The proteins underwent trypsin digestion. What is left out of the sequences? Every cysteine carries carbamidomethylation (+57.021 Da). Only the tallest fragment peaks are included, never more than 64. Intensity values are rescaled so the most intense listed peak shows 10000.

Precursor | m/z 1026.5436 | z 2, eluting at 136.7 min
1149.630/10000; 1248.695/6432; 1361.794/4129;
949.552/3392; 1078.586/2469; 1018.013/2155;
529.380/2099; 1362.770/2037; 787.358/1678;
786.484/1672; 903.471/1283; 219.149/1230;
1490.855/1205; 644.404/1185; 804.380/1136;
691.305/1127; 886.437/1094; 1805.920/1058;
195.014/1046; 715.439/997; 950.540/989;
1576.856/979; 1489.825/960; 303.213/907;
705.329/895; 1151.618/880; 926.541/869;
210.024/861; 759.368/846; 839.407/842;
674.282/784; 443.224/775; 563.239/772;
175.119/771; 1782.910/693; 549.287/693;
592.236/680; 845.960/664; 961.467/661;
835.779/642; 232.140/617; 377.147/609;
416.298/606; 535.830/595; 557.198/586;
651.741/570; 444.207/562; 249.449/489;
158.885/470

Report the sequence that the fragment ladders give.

The uncharged mass of the precursor at m/z 1026.5436 (2+) is 2051.073 Da.

Start at 19.018 (water plus a proton) and follow the y series from the C-terminus:
y2 303.213: +284.195 = a gap (could be K + R, in either order)
y3 416.298: +113.085 = L/I
y4 529.380: +113.082 = L/I
y5 644.404: +115.024 = D
y6 715.439: +71.035 = A
y7 786.484: +71.045 = A
y8 949.552: +163.068 = Y
y9 1078.586: +129.034 = E
y10 1149.630: +71.044 = A
y11 1248.695: +99.065 = V
y12 1361.794: +113.099 = L/I
Spacing between the final y ion and MH+: 690.29 = residues left unassigned

b series, read from the N-terminus, starting from a proton (1.007):
b(n) 563.239: +562.232 = residues left unassigned
b(n) 691.305: +128.066 = Q
b(n) 804.380: +113.075 = L/I

Putting the steps together: <562.232>QLVAEYAADLL<284.195>. This is not a full sequence. Mass does not tell L from I, so L stands for either.

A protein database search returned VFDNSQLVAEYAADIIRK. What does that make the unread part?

562.232: VFDNS, 562.239 by calculation
284.195: RK, 284.196 by calculation
The peptide's calculated mass is 2051.069 Da.

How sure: 99%
Interpreted peaks:
1149.63  y10
1248.70  y11
1361.79  y12
949.55  y8
1078.59  y9
1018.01  precursor-17^2
529.38  y4
787.36  b7-17
786.48  y7
903.47  b8
219.15  a2
644.40  y5
804.38  b7
691.31  b6
886.44  b8-17
1805.92  y16
715.44  y6
1576.86  y14
1489.83  y13
303.21  y2
674.28  b6-17
443.22  int. NSQL
563.24  b5
845.96  y15^2
377.15  int. FDN
416.30  y3